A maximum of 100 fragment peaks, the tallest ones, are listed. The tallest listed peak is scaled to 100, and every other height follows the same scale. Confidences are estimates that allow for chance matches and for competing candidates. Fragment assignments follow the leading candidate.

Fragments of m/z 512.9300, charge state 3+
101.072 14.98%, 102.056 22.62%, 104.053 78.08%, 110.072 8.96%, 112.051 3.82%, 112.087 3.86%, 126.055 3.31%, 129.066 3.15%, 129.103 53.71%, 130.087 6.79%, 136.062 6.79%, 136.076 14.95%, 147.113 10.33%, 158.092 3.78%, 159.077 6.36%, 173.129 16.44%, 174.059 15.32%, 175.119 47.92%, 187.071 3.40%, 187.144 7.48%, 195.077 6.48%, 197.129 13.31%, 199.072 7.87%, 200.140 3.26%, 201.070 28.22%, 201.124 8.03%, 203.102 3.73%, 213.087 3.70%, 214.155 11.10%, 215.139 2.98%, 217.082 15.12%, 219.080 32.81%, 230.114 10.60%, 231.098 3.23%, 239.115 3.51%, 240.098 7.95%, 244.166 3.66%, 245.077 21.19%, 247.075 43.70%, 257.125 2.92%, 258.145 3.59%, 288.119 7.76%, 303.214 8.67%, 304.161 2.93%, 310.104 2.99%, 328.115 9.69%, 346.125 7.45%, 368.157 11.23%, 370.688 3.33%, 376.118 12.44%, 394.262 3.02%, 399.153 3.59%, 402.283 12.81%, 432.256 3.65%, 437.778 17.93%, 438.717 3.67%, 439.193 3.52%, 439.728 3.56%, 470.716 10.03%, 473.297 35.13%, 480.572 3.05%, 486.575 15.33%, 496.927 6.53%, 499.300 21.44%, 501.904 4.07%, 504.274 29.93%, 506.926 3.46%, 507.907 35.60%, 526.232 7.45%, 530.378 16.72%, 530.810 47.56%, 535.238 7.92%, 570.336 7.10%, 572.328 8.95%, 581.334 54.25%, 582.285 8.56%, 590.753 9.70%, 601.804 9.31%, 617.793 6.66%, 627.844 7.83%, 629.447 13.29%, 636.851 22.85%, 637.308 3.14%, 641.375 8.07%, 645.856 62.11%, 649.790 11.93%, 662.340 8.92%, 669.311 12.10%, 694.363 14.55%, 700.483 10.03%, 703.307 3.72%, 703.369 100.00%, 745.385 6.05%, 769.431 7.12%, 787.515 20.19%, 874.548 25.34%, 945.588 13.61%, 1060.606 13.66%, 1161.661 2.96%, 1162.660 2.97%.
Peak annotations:
* 703.37 = y13++
* 104.05 = immonium M
* 645.86 = y12++
* 581.33 = y11++
* 175.12 = y1
* 530.81 = y10++
* 247.08 = b2
* 473.30 = y9++
* 219.08 = a2
* 874.55 = y8
* 636.85 = y12-H2O++
* 102.06 = immonium E
* 245.08 = int DE
* 787.52 = y7
* 437.78 = y8++
* 530.38 = y4
* 217.08 = int TD
* 694.36 = y13-H2O++
* 1060.61 = y10
* 945.59 = y9
* 629.45 = y5
* 402.28 = y3
* 376.12 = b3
* 700.48 = y6
* 328.12 = int DET-H2O
* 572.33 = y11-H2O++
* 303.21 = y2
* 199.07 = int TD-H2O
* 288.12 = int TDA
* 346.13 = int DET
* 159.08 = int AS
* 112.09 = immonium R-NH3
* 158.09 = y1-NH3
* 203.10 = int ET-CO
* 213.09 = int ET-H2O
* 258.15 = int SAV
* 506.93 = precursor-H2O+++
* 187.07 = int DA
* 231.10 = int ET
* 394.26 = y7++
* 1162.66 = y11 isotope
* 1161.66 = y11
Peptide matches:
* MDETDASSAVKVKR 99%
Chemical formula: C62H109N19O24S
Theoretical neutral mass: 1535.7614 Da
Error: +4.4 ppm
Explained intensity: 60%
Cleavages seen: 13 of 13
Residues whose order the peaks leave open: none

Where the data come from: Taxonomy: Homo sapiens. Experimental condition: strain: K562; material: nuclear fraction; extract: total protein; method: nanoLC-MS/MS Q Exactive Plus, data-dependent. Proteins were proteolysed with trypsin. Fragmentation technique: HCD.